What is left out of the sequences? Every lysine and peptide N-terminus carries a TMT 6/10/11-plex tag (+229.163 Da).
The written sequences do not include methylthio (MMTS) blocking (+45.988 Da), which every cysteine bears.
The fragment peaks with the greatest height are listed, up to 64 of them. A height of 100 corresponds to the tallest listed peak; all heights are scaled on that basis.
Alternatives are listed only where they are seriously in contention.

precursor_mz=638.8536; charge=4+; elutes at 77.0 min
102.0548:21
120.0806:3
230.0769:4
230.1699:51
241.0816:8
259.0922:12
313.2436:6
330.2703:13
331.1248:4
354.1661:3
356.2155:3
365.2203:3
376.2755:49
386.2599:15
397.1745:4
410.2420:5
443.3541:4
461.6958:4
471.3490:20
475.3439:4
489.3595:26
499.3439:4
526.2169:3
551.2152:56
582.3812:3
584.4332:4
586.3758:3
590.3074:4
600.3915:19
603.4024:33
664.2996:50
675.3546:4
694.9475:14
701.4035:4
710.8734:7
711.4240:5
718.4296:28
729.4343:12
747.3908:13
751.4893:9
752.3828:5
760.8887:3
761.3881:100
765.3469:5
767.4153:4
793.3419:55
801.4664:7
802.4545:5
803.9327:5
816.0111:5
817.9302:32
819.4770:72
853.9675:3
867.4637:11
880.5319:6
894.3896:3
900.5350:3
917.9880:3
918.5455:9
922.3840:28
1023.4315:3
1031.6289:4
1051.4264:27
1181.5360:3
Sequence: CGDLEEELKIVTN(+0.98)NLK
Reliability: 0.98
Chemical formula: C102[13C]12H193N22[15N]3O35S2
Monoisotopic mass: 2551.3846 Da
Error: +0.3 ppm
Explained intensity: 87%
Order not shown by the fragments: C1-D3
Matched peaks:
* 376.2755 = y1
* 489.3595 = y2
* 603.4024 = y3
* 718.4296 = y4
* 819.4770 = y5
* 410.2420 = y5^2
* 918.5455 = y6
* 1031.6289 = y7
* 694.9475 = y8^2
* 751.4893 = y9^2
* 816.0111 = y10^2
* 880.5319 = y11^2
* 551.2152 = b3
* 664.2996 = b4
* 793.3419 = b5
* 922.3840 = b6
* 1051.4264 = b7
* 761.3881 = b9^2
* 817.9302 = b10^2
* 867.4637 = b11^2
* 917.9880 = b12^2
* 471.3490 = y2-H2O
* 586.3758 = y3-NH3
* 701.4035 = y4-NH3
* 801.4664 = y5-H2O
* 802.4545 = y5-NH3
* 900.5350 = y6-H2O
* 752.3828 = b9-H2O^2
* 765.3469 = a5
* 894.3896 = a6
* 1023.4315 = a7
* 230.0769 = int(N(+0.98)N)
* 241.0816 = int(EE-H2O)
* 259.0922 = int(EE)
* 331.1248 = int(TN(+0.98)N)
* 582.3812 = int(ELK-H2O)
* 584.4332 = int(LKI)
* 600.3915 = int(ELK)
* 729.4343 = int(EELK)
* 102.0548 = imm E
* 230.1699 = cleaved tag

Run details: In terms of species, the sample is from Mus musculus. Sample details: strain: C57BL/6J; material: quadriceps muscle; extract: TiO2 phosphopeptide enrichment (acetyl-lysine flow-through); sex: female; mixed groups: young, aged, aged + Corylin, pooled reference. The peptides come from proteins digested with trypsin. Analysis was carried out on Orbitrap Fusion Lumos.